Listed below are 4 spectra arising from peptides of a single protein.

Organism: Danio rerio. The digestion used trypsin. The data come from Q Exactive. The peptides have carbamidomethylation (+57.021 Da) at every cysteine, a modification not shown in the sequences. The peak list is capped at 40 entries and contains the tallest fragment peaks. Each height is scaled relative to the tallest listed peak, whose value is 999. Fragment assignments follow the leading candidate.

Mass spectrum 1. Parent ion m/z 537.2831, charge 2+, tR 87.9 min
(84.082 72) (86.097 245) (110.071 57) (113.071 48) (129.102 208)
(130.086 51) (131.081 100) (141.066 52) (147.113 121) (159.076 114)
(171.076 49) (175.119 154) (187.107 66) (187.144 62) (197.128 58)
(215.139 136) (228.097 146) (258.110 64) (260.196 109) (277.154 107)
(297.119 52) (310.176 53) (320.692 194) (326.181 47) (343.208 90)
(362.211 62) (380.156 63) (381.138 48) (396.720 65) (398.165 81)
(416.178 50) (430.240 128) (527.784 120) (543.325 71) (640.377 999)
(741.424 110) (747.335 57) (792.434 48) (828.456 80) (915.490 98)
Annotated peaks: 175.119 = y1, 343.208 = y3, 430.240 = y4, 543.325 = y5, 640.377 = y6, 320.692 = y6(2+), 741.424 = y7, 828.456 = y8, 915.490 = y9, 159.076 = b2, 326.181 = y3-NH3, 362.211 = y7-H2O(2+), 141.066 = b2-H2O, 228.097 = b3-H2O, 416.178 = b5-H2O, 131.081 = a2, 86.097 = imm(L/I)
Possible identities:
1. GTSSTPLSPAR (confidence 99%)

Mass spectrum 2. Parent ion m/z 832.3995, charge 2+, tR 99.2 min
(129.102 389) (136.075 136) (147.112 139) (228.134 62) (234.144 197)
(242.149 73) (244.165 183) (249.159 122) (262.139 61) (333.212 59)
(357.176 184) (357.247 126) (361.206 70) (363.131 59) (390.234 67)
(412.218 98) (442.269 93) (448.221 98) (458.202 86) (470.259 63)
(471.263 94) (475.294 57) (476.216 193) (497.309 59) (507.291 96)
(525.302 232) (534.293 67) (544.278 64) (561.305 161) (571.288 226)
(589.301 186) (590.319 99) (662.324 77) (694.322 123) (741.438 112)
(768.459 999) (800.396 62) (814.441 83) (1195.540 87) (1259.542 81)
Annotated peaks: 147.112 = y1, 234.144 = y2, 333.212 = y3, 1259.542 = y10, 694.322 = y11(2+), 534.293 = b4, 129.102 = y1-H2O, 1195.540 = y10-CH4SO, 662.324 = y11-CH4SO(2+), 249.159 = a2, 800.396 = p-CH4SO(2+), 136.075 = imm(Y)
Possible identities:
1. LYKEEM[Oxidation]EQTYVSK (confidence 99%)

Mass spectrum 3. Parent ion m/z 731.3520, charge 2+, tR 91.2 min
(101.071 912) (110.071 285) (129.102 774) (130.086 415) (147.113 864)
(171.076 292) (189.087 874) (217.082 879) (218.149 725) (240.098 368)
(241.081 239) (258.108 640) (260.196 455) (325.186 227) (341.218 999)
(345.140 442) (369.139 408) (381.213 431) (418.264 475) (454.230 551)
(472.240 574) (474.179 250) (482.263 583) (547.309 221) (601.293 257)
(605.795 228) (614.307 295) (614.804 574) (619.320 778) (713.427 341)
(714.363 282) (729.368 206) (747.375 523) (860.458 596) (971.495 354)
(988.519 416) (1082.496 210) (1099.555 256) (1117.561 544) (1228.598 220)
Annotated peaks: 147.113 = y1, 218.149 = y2, 381.213 = y3, 482.263 = y4, 619.320 = y5, 747.375 = y6, 860.458 = y7, 988.519 = y8, 1117.561 = y9, 217.082 = b2, 345.140 = b3, 474.179 = b4, 129.102 = y1-H2O, 130.086 = y1-NH3, 729.368 = y6-H2O, 971.495 = y8-NH3, 1099.555 = y9-H2O, 1228.598 = y10-NH3, 614.307 = y10-H2O(2+), 614.804 = y10-NH3(2+), 189.087 = a2, 240.098 = int(EQ-H2O), 258.108 = int(EQ), 101.071 = imm(Q), 110.071 = imm(H)
Possible identities:
1. SEQEQLQHTYAK (confidence 99%)

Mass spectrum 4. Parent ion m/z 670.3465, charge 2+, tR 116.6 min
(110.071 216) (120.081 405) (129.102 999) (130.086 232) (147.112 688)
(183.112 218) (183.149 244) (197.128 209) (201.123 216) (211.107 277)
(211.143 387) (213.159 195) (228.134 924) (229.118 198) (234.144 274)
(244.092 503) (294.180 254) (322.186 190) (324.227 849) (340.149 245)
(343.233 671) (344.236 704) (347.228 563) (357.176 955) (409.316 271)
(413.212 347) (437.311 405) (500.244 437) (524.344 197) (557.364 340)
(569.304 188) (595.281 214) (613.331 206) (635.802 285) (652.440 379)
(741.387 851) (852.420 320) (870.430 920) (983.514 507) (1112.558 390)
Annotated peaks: 147.112 = y1, 413.212 = y3, 500.244 = y4, 613.331 = y5, 741.387 = y7, 870.430 = y8, 983.514 = y9, 1112.558 = y10, 228.134 = b2, 357.176 = b3, 129.102 = y1-H2O, 130.086 = y1-NH3, 852.420 = y8-H2O, 211.107 = b2-NH3, 340.149 = b3-NH3, 183.112 = int(LS-H2O), 201.123 = int(LS), 244.092 = int(NE), 110.071 = imm(H)
Possible identities:
1. INELEGALSHEK (confidence 99%)

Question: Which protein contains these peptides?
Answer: Lamin-B1 isoform X1 (lmnb1, A0AC58GIK1).

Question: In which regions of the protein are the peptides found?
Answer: GTSSTPLSPAR (17-27), SEQEQLQHTYAK (113-124), LYKEEMEQTYVSK (260-272), INELEGALSHEK (322-333).

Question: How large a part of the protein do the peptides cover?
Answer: 48 out of 588 residues (8%).